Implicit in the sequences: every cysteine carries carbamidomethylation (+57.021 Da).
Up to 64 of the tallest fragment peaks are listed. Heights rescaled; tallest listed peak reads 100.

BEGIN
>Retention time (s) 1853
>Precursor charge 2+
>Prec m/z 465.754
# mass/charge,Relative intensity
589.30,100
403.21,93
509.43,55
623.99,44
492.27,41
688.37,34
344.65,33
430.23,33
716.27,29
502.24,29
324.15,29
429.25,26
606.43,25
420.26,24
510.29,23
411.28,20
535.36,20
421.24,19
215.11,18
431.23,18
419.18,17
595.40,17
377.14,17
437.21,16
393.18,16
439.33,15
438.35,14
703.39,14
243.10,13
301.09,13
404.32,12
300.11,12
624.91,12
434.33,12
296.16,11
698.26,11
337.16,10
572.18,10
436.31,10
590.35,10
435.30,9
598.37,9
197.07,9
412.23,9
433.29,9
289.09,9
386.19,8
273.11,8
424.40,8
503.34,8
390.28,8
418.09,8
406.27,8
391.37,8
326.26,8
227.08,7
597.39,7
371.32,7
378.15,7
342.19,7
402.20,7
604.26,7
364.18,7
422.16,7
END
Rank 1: EIVSVNNR
Estimated confidence: near certain, 99%
Mods: none; Elemental formula: C38H67N13O14; Share of listed intensity explained: 37%; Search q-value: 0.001; Protein match: C3H1-type domain-containing protein (TCDM_11532, V5B059); Species: Trypanosoma cruzi; Stretches of unproven order: E1-I2, N7-R8
Fragment assignments: 289.09 y2, 403.21 y3, 502.24 y4, 589.30 y5, 688.37 y6, 344.65 y6++, 243.10 b2, 342.19 b3, 429.25 b4, 386.19 y3-NH3, 324.15 b3-H2O, 215.11 a2, 404.32 y3 13C, 503.34 y4 13C, 590.35 y5 13C

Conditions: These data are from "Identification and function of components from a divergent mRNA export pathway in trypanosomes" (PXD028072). The material is from Trypanosoma cruzi Dm28c. Recorded for this sample: strain: Dm28c; genotype: wild type. The proteins underwent trypsin digestion. Mass spectrometer: LTQ Orbitrap XL ETD. Fragment tolerance: 0.5 m/z.